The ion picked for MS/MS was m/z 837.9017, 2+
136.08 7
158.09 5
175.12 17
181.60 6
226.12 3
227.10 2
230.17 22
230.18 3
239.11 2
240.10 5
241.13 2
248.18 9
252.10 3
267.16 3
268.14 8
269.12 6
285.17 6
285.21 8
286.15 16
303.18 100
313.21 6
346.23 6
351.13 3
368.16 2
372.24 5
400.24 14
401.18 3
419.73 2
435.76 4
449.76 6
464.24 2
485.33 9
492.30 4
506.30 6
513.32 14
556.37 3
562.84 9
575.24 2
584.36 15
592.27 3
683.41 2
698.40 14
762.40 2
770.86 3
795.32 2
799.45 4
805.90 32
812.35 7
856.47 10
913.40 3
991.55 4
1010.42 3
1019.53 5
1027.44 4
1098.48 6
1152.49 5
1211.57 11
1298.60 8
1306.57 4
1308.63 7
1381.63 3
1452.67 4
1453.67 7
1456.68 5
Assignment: (+229.16)-M(+15.99)SLANTGYSSDQR (99%)
Modified residues: a TMT 6/10/11-plex tag on the N-terminus and oxidation on M1
Explained intensity: 68%
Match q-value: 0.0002
Source protein: Ras-specific guanine nucleotide-releasing factor 1 (Rasgrf1, P28818)
Protein positions: 897-909
Observed mass: 1673.789 Da
Stretches of unproven order: G7-Y8, S9-D11
Fragment matches:
136.08 7 imm. Y
158.09 5 y1-17
175.12 17 y1
181.60 6 ?
226.12 3 ?
227.10 2 ?
230.17 22 intact tag
230.18 3 ?
239.11 2 ?
240.10 5 ?
241.13 2 ?
248.18 9 ?
252.10 3 ?
267.16 3 ?
268.14 8 ?
269.12 6 ?
285.17 6 y2-18
285.21 8 ?
286.15 16 y2-17
303.18 100 y2
313.21 6 ?
346.23 6 ?
351.13 3 ?
368.16 2 ?
372.24 5 ?
400.24 14 b2-64
401.18 3 y3-17
419.73 2 ?
435.76 4 ?
449.76 6 ?
464.24 2 b2
485.33 9 ?
492.30 4 ?
506.30 6 ?
513.32 14 b3-64
556.37 3 ?
562.84 9 ?
575.24 2 y5-17
584.36 15 b4-64
592.27 3 y5
683.41 2 ?
698.40 14 b5-64
762.40 2 b5
770.86 3 ?
795.32 2 y7-17
799.45 4 b6-64
805.90 32 precursor-64^2
812.35 7 y7
856.47 10 b7-64
913.40 3 y8
991.55 4 ?
1010.42 3 y9-17
1019.53 5 b8-64
1027.44 4 y9
1098.48 6 y10
1152.49 5 ?
1211.57 11 y11
1298.60 8 y12
1306.57 4 ?
1308.63 7 b11-64
1381.63 3 ?
1452.67 4 ?
1453.67 7 ?
1456.68 5 ?

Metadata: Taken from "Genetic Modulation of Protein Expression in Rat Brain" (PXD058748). The sample analysed here came from Rattus norvegicus. Sample details: material: whole brain. Protein digestion was performed with trypsin. How were the spectra acquired? On Orbitrap Fusion, using HCD.